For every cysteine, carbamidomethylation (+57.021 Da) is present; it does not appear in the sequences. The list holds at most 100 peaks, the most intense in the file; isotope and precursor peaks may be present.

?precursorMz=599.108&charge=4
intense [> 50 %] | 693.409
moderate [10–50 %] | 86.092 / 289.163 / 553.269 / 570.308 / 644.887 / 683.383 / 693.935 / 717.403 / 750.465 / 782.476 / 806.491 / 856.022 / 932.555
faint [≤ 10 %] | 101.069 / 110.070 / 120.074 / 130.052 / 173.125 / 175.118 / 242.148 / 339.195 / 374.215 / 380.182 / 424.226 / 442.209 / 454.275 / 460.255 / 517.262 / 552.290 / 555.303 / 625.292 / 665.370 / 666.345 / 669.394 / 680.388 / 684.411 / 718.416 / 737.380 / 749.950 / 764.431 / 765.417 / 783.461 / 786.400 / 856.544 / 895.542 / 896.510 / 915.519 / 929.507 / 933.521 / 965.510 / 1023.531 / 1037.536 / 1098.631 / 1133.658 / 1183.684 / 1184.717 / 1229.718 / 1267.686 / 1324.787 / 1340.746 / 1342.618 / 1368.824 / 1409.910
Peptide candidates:
1. QALQEIVILPSLRPELFTGLR (0.90)
Chemical formula: C110H185N29O30
Calculated mass: 2392.3842 Da
Explained intensity: 46%
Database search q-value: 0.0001
From protein: Spastin (SPAST, Q9UBP0)
Precursor neutral mass: 2392.403 Da
Residues the ladder does not order: Q1-I6, S11-L20
What each peak is: 175.118 is y(1) +R; 644.887 is y(11)^2; 693.409 is y(12)^2 +P; 749.950 is y(13)^2 +L; 806.491 is y(14)^2 +I; 856.022 is y(15)^2 +V; 683.383 is b(6); 895.542 is b(8) +VI; 915.519 is y(8)-NH3; 1183.684 is y(10)-H2O; 1184.717 is y(10)-NH3; 684.411 is y(12)-H2O^2; 424.226 is b(4)-NH3; 552.290 is b(5)-H2O; 553.269 is b(5)-NH3; 665.370 is b(6)-H2O; 666.345 is b(6)-NH3; 764.431 is b(7)-H2O; 765.417 is b(7)-NH3; 101.069 is a(1)

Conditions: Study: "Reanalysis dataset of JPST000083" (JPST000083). The sample derives from Homo sapiens. Conditions of this sample: strain: 414C2 induced pluripotent stem cell line; material: cells. The peptides come from proteins digested with trypsin. Which instrument? TripleTOF 5600.